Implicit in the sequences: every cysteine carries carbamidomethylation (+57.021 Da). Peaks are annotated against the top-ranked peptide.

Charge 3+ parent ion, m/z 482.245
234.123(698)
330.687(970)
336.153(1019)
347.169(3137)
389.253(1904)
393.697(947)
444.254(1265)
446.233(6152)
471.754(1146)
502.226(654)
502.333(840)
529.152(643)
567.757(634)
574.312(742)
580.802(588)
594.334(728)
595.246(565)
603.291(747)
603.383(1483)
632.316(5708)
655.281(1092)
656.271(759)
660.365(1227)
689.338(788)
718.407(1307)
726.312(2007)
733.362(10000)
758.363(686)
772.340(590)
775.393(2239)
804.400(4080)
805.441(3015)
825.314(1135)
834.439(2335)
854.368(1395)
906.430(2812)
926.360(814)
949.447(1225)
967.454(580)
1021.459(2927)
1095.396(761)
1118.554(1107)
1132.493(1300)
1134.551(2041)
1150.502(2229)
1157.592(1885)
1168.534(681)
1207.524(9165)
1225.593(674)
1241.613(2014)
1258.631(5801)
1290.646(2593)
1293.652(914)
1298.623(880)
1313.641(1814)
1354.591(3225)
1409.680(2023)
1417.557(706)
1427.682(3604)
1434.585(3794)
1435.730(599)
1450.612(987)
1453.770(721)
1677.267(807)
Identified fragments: 389.253 y3 +TLR | 502.333 y4 +L | 603.383 y5 +T | 718.407 y6 +D | 805.441 y7 +S | 471.754 y8++ +H | 1157.592 y10 +SQ | 1258.631 y11 +T | 1241.613 y11-NH3 | 825.314 b7-NH3 | 926.360 b8-NH3 | 347.169 a3
Suggested sequence: WTSQHSDTLTLR 99%
Chemical formula: C62H97N19O21
Monoisotopic mass: 1443.7106 Da
Cleavages seen: 8 of 11
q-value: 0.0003
From protein: La-related protein 1 (Larp1, Q6ZQ58)
Protein's organism: Mus musculus
Neutral mass: 1443.713 Da

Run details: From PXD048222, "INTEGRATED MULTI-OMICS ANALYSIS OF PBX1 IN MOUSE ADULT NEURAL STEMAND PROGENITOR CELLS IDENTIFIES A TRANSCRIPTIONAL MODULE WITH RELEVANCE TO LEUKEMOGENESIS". The sample originates from Mus musculus. Cleaved with trypsin. Spectra were acquired on timsTOF Pro 2. These are deconvoluted peaks, so an ion of higher charge, the precursor included, can appear at its 1+ m/z.